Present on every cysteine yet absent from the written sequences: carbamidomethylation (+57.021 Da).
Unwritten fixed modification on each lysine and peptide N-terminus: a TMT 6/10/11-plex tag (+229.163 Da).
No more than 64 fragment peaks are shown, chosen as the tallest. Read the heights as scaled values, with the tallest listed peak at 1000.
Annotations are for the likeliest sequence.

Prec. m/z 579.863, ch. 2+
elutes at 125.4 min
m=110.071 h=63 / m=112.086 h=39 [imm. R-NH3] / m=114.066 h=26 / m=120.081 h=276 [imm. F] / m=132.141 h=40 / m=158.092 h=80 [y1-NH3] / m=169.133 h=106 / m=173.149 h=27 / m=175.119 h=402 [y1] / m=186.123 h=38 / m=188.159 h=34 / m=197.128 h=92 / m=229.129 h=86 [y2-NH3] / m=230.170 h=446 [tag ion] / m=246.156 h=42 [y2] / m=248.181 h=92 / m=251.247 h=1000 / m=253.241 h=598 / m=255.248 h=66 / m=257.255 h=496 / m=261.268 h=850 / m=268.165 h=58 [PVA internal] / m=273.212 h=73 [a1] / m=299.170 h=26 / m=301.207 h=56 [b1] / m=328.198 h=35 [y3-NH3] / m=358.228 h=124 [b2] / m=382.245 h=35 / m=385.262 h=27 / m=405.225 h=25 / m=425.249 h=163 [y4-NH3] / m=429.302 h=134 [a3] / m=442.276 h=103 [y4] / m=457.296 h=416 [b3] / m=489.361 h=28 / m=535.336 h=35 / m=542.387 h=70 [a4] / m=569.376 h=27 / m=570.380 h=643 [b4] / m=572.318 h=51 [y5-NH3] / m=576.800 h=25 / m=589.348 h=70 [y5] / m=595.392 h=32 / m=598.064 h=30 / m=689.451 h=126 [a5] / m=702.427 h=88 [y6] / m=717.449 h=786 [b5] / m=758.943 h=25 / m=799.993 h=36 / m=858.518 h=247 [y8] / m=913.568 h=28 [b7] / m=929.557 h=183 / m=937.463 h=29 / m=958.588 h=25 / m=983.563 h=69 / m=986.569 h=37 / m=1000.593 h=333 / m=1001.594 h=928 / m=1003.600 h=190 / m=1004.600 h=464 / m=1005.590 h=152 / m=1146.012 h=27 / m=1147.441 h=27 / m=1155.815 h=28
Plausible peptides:
- AGVLFPVAR [secure, 99%]
Modifications: only the fixed ones | Elemental formula: C52[13C]4H92N13[15N]O12 | Matched intensity: 42% | Measured neutral mass: 1157.711 Da | Residues the ladder does not order: P6-V7

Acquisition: organism=Mytilus galloprovincialis. Digestion of the proteins employed trypsin. The instrument used was LTQ Orbitrap Elite.